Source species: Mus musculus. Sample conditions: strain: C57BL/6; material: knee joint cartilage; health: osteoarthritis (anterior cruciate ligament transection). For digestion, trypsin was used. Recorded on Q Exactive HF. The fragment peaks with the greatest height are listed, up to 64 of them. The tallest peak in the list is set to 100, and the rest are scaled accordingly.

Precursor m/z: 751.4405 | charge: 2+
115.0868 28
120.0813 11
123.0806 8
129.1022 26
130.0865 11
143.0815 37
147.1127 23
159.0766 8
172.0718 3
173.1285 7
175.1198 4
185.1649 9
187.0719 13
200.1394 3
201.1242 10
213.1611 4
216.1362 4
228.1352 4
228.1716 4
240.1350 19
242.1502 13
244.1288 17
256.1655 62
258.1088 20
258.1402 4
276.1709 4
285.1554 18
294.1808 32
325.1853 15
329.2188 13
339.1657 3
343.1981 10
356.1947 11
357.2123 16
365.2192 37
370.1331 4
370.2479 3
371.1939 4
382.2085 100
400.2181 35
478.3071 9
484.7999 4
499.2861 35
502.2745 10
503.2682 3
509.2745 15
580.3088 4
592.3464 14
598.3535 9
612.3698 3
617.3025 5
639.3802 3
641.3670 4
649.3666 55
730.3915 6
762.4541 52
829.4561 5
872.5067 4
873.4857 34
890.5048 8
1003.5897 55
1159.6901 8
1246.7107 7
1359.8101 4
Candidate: [Carbamyl]-VISGVLQLGNIAFK
Posterior probability: 90%
Other possibilities: nothing close
Chemical formula: C69H116N18O19
Calculated mass: 1500.8664 Da
Mass error: +0.0 ppm
Bond coverage: 13 of 13
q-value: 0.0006
Protein: Myosin-9 (Myh9, Q8VDD5)
Residues: 342-355
Species: Mus musculus
What each peak is: a1 115.0868, imm. F 120.0813, y1-H2O 129.1022, y1-NH3 130.0865, b1 143.0815, y1 147.1127, internal GN 172.0718, internal IS-CO 173.1285, internal VL-CO 185.1649, internal NI-CO 200.1394, internal IS 201.1242, internal VL 213.1611, internal NI 228.1352, a2 228.1716, internal LQ 242.1502, internal SGV 244.1288, b2 256.1655, y2-H2O 276.1709, internal LGN 285.1554, y2 294.1808, b3-H2O 325.1853, b3 343.1981, internal GNIA 356.1947, internal ISGV 357.2123, y3 365.2192, b4-H2O 382.2085, b4 400.2181, y4 478.3071, b5 499.2861, y5 592.3464, b6 612.3698, y6 649.3666, y7 762.4541, y8-NH3 873.4857, y8 890.5048, y9 1003.5897, y11 1159.6901, y12 1246.7107, y13 1359.8101